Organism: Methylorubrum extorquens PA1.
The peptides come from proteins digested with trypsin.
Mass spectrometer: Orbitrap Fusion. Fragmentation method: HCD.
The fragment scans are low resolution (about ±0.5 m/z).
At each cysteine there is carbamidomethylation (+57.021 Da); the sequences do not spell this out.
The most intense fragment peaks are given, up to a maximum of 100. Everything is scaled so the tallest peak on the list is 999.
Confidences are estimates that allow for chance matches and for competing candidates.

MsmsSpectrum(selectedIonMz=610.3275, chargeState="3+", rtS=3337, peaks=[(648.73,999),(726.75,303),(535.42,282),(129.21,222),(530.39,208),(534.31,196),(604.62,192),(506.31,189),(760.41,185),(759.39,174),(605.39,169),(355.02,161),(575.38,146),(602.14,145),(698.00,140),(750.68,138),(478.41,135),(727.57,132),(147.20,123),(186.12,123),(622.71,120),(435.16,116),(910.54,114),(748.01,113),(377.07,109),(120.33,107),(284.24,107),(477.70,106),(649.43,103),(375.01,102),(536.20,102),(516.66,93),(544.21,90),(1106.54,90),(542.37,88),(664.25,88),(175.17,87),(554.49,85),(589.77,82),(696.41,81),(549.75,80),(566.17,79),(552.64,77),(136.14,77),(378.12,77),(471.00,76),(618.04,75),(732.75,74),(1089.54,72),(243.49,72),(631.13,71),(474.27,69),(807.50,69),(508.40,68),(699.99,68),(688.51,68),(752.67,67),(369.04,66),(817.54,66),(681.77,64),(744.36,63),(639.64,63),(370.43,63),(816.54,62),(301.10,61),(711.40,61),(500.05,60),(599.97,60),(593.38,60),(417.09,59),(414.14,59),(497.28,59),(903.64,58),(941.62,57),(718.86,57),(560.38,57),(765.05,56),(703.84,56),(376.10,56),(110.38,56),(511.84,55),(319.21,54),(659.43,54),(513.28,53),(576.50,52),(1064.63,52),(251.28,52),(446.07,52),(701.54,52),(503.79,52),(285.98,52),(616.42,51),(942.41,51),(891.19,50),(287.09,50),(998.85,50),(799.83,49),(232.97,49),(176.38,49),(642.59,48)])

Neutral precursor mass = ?
Neutral mass: 1827.961 Da; formula: (m/z − 1.00728) × 3.

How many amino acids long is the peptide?
The peptide is 17 residues long.

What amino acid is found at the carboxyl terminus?
That is arginine (R).

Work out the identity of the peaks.
175.17: y1 +R; 477.70: y9^2; 535.42: y10^2 +D; 599.97: y11^2 +E; 648.73: y12^2 +P; 698.00: y13^2 +V; 726.75: y14^2 +G; 435.16: b4; 534.31: b5 +V; 760.41: b7 +PE; 516.66: b9^2 +DR; 622.71: b11^2 +IV; 506.31: a5; 604.62: parent-H2O^3

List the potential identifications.
- (-17.03)-QEHGVPEDRIVGLAVAR (secure)